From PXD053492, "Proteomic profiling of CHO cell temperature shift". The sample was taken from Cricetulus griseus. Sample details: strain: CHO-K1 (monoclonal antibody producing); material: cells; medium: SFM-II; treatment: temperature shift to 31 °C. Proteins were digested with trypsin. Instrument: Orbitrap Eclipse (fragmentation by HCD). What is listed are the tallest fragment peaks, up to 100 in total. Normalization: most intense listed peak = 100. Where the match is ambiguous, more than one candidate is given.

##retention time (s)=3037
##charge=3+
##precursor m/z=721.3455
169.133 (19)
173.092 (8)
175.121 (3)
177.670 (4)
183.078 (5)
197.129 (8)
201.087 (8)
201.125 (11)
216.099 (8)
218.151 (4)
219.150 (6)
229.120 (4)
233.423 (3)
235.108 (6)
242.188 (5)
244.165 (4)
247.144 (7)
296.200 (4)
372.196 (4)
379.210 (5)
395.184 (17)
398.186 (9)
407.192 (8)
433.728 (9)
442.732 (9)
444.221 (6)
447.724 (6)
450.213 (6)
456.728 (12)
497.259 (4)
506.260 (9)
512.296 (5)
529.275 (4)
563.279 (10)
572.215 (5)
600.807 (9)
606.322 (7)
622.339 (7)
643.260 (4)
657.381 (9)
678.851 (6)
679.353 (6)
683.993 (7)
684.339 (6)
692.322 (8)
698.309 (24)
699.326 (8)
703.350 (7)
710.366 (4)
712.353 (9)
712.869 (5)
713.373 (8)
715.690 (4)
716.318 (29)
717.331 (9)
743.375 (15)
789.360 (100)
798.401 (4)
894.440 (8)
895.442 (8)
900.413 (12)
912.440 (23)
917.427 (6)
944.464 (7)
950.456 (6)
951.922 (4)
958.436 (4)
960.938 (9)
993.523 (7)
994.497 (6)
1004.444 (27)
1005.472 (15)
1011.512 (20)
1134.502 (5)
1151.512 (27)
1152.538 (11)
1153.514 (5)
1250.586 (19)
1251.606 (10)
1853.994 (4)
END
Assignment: EASDKGQPVVFSQPESEEAK, 99%
Modifications: none | Calculated monoisotopic mass: 2161.0175 Da | Backbone bonds with an ion: 10 of 19 | Observed mass: 2161.015 Da | Stretches of unproven order: E1-A2, S3-Q7, E15-E18, A19-K20
Fragment matches: 218.151 y2 | 692.322 y6 | 789.360 y7 | 395.184 y7^2 | 917.427 y8 | 1004.444 y9 | 1151.512 y10 | 1250.586 y11 | 201.087 b2 | 716.318 b7 | 407.192 b8^2 | 912.440 b9 | 456.728 b9^2 | 1011.512 b10 | 506.260 b10^2 | 201.125 y2-17 | 450.213 y8-18^2 | 1134.502 y10-17 | 183.078 b2-18 | 698.309 b7-18 | 398.186 b8-18^2 | 894.440 b9-18 | 447.724 b9-18^2 | 994.497 b10-17 | 497.259 b10-18^2 | 173.092 a2 | 169.133 int(PV-28) | 197.129 int(PV) | 216.099 int(SQ) | 219.150 int(VF-28) | 235.108 int(FS) | 247.144 int(VF) | 296.200 int(PVV) | 643.260 int(PESEEA) | 895.442 b9-18 13C